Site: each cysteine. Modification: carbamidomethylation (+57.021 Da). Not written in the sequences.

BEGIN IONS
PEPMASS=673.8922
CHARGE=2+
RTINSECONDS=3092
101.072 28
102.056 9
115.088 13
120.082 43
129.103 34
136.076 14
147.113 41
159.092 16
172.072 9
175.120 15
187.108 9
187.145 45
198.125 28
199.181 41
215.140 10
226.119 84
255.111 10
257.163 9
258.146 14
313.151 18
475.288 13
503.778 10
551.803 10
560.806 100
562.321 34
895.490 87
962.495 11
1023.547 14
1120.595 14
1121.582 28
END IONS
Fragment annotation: {"147.113": "y1 +K", "475.288": "y4 +SLQ", "562.321": "y5 +S", "895.490": "y8 +SFV", "1023.547": "y9 +Q", "1120.595": "y10 +P", "560.806": "y10^2+", "129.103": "y1-18", "257.163": "y2-18", "258.146": "y2-17", "551.803": "y10-18^2+", "199.181": "a2", "187.108": "int(VS)", "198.125": "int(PQ-28)", "226.119": "int(PQ)", "313.151": "int(PQS)", "101.072": "immonium Q", "120.082": "immonium F"}
Possible peptides:
#1 LLPQSFVSSLQK - almost certain
PTMs: none; Elemental formula: C62H103N15O18; Calculated monoisotopic mass: 1345.7606 Da; Explained intensity: 77%; Bonds covered: 6 of 11; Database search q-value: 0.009; From protein: Probable cytochrome b-c1 complex subunit 7 (DDB_G0286171, Q54M82); Location: 6-17; Measured neutral mass: 1345.770 Da

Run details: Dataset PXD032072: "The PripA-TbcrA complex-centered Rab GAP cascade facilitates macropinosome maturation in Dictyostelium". Organism(s): Dictyostelium discoideum. The peptides come from proteins digested with trypsin. Acquired on Q Exactive with HCD.